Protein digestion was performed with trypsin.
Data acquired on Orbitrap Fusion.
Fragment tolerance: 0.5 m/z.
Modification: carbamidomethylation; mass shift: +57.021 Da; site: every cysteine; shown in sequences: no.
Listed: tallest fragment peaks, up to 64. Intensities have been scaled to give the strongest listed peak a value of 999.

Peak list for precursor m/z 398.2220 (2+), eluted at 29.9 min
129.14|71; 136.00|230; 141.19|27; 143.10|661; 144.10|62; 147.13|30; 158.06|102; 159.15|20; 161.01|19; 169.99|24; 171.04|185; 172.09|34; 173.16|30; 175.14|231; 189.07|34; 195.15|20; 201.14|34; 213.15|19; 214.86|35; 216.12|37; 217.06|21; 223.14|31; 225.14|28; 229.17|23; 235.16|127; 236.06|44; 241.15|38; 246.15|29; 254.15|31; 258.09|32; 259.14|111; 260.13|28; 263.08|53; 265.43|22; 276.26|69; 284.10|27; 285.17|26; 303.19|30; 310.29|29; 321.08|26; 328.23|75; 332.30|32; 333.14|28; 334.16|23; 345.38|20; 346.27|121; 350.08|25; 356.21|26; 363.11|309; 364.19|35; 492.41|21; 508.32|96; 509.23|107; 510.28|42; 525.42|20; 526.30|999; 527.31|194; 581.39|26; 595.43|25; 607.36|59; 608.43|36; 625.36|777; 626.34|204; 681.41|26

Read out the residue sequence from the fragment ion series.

Neutral precursor mass: 794.429 Da, from m/z 398.2220 at charge 2+.

y ions in order from the C-terminus, measured from water plus a proton (19.018):
y1 175.14: +156.12 = R
y2 276.26: +101.12 = T
y3 363.11: +86.85 = S
y4 526.30: +163.19 = Y
y5 625.36: +99.06 = V
Beyond the last y ion, up to the whole peptide (MH+): 170.08 = a gap that could be A + V, or G + L/I

Combined: [170.08]VYSTR. These steps give only the mass of each gap.

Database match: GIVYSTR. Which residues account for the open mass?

GI weighs 170.106, for the gap of 170.08.
The whole peptide comes to 794.429 Da, against 794.429 measured.

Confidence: almost certain
Peak assignments: 175.14 (y1), 276.26 (y2), 363.11 (y3), 526.30 (y4), 625.36 (y5), 171.04 (b2), 158.06 (y1-NH3), 259.14 (y2-NH3), 346.27 (y3-NH3), 508.32 (y4-H2O), 509.23 (y4-NH3), 607.36 (y5-H2O), 143.10 (a2), 136.00 (Imm-Y), 364.19 (y3 isotope), 510.28 (y4-NH3 isotope), 527.31 (y4 isotope), 626.34 (y5 isotope)